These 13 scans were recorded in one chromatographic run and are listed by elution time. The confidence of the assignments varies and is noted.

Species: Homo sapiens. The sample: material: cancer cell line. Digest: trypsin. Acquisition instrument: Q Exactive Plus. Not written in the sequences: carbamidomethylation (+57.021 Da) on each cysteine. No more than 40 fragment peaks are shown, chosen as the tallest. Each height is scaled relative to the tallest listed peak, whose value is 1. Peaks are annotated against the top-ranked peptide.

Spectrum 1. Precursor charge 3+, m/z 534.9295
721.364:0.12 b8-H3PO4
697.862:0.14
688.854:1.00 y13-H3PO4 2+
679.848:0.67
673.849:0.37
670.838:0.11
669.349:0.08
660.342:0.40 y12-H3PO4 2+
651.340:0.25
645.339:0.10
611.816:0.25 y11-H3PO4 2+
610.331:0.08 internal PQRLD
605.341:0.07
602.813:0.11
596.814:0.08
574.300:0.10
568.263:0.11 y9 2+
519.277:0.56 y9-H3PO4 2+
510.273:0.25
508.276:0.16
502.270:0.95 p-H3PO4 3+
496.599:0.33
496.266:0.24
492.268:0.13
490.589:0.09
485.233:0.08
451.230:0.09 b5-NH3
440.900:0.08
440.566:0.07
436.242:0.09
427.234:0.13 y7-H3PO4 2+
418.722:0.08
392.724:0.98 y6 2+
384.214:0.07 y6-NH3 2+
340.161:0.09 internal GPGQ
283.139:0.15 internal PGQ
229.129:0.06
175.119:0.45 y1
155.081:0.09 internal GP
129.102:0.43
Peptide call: KGPGQPSS[Phospho]PQRLDR
Assignment confidence: 85%
Next best: KGPGQPS[Phospho]SPQRLDR (15%)
Organism: Homo sapiens

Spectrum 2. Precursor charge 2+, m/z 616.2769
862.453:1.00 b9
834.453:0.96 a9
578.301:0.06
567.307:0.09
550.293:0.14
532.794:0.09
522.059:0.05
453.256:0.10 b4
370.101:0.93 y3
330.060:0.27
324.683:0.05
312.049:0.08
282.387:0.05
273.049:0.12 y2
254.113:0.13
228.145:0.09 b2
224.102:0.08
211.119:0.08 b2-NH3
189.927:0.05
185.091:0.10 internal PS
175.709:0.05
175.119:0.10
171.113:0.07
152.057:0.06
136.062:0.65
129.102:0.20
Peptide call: ARPQPSGPAPS[Phospho]S
Assignment confidence: 65%
Next best: ARPQPSGPAPSS[Phospho] (25%)
Organism: Homo sapiens

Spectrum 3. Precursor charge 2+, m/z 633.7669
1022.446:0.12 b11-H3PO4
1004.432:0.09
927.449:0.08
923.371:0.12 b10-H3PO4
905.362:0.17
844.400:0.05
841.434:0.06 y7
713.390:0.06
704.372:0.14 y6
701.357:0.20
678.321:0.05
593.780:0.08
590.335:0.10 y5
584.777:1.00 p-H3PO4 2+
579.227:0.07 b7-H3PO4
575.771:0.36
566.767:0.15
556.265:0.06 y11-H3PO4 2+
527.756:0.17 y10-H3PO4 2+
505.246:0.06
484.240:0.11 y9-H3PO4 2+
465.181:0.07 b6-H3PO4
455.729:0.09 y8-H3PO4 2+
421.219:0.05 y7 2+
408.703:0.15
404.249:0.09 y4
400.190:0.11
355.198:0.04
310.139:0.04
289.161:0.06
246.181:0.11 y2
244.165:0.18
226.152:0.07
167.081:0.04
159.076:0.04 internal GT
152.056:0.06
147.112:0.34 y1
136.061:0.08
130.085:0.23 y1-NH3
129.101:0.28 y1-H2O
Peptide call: GGSGS[Phospho]HNWGTVK
Assignment confidence: 98%
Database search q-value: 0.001 | Organism: Homo sapiens

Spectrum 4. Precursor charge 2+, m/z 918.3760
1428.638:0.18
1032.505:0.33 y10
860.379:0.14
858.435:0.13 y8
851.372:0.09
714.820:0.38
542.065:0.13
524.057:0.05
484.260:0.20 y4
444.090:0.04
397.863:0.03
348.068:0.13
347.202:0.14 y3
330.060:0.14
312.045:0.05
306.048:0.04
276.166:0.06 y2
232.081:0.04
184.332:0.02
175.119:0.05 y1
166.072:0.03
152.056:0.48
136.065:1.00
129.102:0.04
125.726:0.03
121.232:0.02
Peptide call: AGYS[Phospho]TDESSSSSLHATR
Assignment confidence: 40%
Next best: AGYST[Phospho]DESSSSSLHATR (30%); AGY[Phospho]STDESSSSSLHATR (15%); none of these (15%)
Organism: Homo sapiens

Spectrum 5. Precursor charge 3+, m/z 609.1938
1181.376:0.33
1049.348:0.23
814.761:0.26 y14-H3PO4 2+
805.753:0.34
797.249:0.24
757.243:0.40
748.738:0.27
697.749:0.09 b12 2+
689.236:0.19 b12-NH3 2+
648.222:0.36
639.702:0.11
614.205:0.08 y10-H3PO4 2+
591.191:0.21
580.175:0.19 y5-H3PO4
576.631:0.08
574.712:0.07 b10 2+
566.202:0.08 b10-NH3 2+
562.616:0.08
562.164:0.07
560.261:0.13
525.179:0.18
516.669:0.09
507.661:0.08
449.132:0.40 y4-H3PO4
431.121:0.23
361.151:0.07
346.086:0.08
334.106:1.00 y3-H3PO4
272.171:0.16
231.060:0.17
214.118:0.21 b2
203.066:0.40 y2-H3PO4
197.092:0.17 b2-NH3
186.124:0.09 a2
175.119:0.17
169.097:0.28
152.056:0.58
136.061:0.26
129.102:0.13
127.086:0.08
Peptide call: VNGDDHHEEDMDMS[Phospho]D
Assignment confidence: 99%
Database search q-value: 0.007 | Organism: Homo sapiens

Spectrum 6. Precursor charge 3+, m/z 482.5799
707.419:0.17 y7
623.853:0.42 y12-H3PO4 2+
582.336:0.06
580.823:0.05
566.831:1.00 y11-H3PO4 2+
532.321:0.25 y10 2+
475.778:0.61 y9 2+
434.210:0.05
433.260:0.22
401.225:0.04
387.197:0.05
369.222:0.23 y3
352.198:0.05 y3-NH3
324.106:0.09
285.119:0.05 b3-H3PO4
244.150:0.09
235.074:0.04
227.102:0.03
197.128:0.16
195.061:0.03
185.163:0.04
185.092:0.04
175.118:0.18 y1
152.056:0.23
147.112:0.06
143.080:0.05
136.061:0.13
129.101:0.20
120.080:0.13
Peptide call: TNS[Phospho]LSRPGALPPR
Assignment confidence: 99%
Organism: Homo sapiens

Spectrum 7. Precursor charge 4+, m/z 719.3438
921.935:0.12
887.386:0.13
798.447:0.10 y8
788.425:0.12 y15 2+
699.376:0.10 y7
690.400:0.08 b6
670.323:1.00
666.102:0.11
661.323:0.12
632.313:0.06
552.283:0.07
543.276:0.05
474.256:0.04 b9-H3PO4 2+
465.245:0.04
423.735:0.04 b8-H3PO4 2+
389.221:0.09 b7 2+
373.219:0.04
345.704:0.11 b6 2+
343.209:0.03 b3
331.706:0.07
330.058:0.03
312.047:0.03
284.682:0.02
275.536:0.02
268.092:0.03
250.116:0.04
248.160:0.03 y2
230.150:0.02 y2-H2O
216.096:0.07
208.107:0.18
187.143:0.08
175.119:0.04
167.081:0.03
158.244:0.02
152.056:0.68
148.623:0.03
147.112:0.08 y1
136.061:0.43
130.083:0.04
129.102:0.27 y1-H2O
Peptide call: SVRPIHSS[Phospho]TSS[Phospho]PTISIHEVGHTGVTK
Assignment confidence: 40%
Next best: SVRPIHSST[Phospho]SS[Phospho]PTISIHEVGHTGVTK (10%); SVRPIHSS[Phospho]TS[Phospho]SPTISIHEVGHTGVTK (10%); SVRPIHS[Phospho]STSS[Phospho]PTISIHEVGHTGVTK (5%); none of these (35%)

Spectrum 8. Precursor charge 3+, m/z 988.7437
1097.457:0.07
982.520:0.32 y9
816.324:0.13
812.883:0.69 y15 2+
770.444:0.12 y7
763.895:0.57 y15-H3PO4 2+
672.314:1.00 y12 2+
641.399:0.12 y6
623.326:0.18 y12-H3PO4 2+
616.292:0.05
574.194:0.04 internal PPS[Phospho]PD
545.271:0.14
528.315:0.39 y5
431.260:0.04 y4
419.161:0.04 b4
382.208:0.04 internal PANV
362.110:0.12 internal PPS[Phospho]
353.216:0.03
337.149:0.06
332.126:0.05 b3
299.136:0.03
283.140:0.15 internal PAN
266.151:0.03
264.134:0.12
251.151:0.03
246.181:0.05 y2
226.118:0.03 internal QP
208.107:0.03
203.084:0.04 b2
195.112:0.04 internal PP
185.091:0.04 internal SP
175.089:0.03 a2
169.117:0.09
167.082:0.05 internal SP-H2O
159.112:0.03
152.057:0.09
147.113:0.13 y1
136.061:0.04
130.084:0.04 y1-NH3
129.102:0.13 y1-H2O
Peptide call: MAESPCS[Phospho]PSGQQPPSPPS[Phospho]PDELPANVK
Assignment confidence: 75%
Next best: MAESPCSPS[Phospho]GQQPPSPPS[Phospho]PDELPANVK (10%); MAES[Phospho]PCSPSGQQPPSPPS[Phospho]PDELPANVK (5%)
Organism: Homo sapiens

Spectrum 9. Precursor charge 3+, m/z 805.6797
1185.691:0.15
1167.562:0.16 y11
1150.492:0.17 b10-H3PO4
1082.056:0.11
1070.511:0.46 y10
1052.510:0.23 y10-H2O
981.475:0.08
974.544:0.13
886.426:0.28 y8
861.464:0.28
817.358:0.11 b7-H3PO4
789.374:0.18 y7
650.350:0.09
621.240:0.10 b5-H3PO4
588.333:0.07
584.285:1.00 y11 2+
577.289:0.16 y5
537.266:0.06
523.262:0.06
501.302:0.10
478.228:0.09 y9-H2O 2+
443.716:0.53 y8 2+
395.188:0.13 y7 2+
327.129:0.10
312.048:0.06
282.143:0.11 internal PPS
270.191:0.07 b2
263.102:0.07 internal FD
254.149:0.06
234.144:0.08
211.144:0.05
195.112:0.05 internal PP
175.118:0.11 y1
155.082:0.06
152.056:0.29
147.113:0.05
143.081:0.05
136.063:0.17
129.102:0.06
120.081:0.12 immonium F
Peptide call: RLS[Phospho]DS[Phospho]PVFDAPPSPPDSLSDR
Assignment confidence: 90%
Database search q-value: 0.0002 | Organism: Homo sapiens

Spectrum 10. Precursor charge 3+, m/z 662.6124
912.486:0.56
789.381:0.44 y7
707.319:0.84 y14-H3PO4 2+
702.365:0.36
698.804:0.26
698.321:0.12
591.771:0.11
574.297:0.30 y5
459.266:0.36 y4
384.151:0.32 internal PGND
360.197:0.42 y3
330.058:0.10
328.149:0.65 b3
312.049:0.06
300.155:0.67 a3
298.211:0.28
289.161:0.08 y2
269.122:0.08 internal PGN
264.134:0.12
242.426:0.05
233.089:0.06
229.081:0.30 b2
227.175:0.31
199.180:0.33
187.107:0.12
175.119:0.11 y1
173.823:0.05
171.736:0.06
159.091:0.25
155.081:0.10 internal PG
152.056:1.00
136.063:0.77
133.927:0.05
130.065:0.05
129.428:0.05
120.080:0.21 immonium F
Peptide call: [Acetyl]-ADVFPGNDS[Phospho]TASQDVANR
Assignment confidence: 65%
Next best: [Acetyl]-ADVFPGNDST[Phospho]ASQDVANR (30%)
Organism: Homo sapiens

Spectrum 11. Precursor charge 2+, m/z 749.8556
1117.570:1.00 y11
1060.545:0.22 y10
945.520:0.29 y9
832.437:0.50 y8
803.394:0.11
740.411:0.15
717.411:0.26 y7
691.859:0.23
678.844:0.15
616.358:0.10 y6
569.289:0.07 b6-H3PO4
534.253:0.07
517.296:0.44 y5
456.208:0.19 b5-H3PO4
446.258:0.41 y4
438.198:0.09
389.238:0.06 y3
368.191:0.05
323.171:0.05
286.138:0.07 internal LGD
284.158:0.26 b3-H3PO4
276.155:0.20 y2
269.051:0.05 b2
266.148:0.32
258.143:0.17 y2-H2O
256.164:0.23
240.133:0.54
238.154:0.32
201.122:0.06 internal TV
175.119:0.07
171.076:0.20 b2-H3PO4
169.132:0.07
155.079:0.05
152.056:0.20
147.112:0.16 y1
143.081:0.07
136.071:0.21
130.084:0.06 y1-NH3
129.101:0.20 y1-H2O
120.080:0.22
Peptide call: ST[Phospho]LGDLDTVAGLEK
Assignment confidence: 55%
Next best: S[Phospho]TLGDLDTVAGLEK (45%)
Organism: Homo sapiens

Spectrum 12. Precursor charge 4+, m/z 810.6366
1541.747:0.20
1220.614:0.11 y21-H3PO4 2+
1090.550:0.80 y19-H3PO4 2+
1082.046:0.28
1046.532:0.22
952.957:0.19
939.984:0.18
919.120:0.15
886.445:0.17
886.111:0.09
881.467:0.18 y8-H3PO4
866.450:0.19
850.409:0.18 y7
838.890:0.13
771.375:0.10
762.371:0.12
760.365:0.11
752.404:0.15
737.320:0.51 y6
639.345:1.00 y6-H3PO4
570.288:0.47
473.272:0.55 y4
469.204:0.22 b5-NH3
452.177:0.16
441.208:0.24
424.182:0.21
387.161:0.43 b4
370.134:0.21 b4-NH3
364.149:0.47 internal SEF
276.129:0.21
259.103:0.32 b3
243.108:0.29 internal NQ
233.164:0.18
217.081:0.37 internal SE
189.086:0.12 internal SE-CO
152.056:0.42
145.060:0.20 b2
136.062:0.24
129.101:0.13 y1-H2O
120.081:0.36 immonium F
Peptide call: SGNQVSEFISNTFLDKQHEVEIPS[Phospho]PTQK
Assignment confidence: 90%
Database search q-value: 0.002 | Organism: Homo sapiens

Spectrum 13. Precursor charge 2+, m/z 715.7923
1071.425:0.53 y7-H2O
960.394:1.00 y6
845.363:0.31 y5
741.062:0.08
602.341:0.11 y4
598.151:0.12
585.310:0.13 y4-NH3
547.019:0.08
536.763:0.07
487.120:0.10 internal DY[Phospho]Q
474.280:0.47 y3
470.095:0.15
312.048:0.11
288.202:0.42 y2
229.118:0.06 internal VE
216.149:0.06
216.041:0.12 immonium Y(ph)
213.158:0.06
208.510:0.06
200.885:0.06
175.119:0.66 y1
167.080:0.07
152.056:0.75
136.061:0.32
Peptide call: [Gln->pyro-Glu]-QMVEDY[Phospho]QWLR
Assignment confidence: 99%
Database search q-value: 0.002 | Organism: Homo sapiens